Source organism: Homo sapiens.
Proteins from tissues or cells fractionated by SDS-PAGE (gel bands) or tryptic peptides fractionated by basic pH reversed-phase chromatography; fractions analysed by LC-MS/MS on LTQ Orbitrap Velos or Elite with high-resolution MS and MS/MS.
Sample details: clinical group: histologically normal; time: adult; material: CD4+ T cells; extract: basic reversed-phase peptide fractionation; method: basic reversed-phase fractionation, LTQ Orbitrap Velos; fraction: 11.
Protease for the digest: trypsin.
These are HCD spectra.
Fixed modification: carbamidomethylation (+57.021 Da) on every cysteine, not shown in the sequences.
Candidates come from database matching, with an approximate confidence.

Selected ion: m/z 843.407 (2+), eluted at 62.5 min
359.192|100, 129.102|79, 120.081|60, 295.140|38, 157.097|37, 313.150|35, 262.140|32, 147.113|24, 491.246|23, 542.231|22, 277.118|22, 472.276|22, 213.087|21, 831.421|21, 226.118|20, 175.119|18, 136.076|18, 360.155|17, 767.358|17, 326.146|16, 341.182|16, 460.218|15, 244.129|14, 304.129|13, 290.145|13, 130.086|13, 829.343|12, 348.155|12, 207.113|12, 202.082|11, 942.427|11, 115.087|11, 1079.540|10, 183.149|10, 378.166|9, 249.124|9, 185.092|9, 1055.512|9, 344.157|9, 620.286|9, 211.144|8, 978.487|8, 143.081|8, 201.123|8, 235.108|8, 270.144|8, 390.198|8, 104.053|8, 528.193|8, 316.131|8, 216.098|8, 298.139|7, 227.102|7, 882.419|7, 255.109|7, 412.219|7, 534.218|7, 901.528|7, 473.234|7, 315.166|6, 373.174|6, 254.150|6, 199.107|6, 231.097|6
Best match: (carb)-ISSFETFGSSQLPDK (99%)
PTMs: carbamylation on the N-terminus
Theoretical neutral mass: 1684.7944 Da
Explained intensity: 62%
Protein: Pro-interleukin-16 (IL16, Q14005)
Species: Homo sapiens
Measured neutral mass: 1684.799 Da
Order not fixed by the main ion series: S3-E5, G8-Q11
Labelled peaks: y_1 (147.113) | y_2 (262.140) | y_3 (359.192) | y_4 (472.276) | y_8 (831.421) | y_9 (978.487) | y_10 (1079.540) | b_1 (157.097) | b_2 (244.129) | y_1-17 (130.086) | y_3-18 (341.182) | b_2-18 (226.118) | b_3-18 (313.150) | b_4-18 (460.218) | a_1 (129.102) | int(LP-28) (183.149) | int(PD-28) (185.092) | int(SF-28) (207.113) | int(LP) (211.144) | int(PD) (213.087) | int(SQ) (216.098) | int(ET) (231.097) | int(SF) (235.108) | int(TF) (249.124) | int(FE) (277.118) | int(FET-18) (360.155) | int(FET) (378.166) | immonium F (120.081)